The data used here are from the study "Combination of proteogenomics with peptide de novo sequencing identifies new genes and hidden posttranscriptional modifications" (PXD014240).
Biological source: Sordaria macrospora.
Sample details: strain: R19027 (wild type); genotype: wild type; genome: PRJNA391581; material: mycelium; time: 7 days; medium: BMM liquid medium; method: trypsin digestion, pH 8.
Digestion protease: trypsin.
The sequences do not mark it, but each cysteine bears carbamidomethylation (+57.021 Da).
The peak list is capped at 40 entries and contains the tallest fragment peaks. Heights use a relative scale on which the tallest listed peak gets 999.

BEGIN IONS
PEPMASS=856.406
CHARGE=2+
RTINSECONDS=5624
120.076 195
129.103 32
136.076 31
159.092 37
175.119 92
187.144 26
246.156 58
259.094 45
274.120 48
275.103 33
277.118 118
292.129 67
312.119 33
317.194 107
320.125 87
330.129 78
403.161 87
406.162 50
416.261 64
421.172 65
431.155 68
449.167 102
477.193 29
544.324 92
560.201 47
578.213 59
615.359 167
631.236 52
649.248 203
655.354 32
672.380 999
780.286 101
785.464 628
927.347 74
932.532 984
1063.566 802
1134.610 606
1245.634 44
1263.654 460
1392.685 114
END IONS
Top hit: N[Deamidated]GFEEAMFLGAQVAAR [99%]
PTMs: deamidation on N1
Elemental formula: C75H114N20O24S
Backbone bonds with an ion: 13 of 15
Organism: Sordaria macrospora
Peak annotations: y7 672.380 | y9 932.532 | y10 1063.566 | y8 785.464 | y11 1134.610 | y12 1263.654 | b6 649.248 | y6 615.359 | int(FE) 277.118 | y13 1392.685 | y3 317.194 | b4 449.167 | b7 780.286 | y5 544.324 | y1 175.119 | b3 320.125 | int(EEA) 330.129 | b4-H2O 431.155 | a3 292.129 | a4 421.172 | y4 416.261 | b5 578.213 | y2 246.156 | b6-H2O 631.236 | int(FEE) 406.162 | b5-H2O 560.201 | int(EE) 259.094 | y12-H2O 1245.634 | int(EEA-H2O) 312.119 | y7-NH3 655.354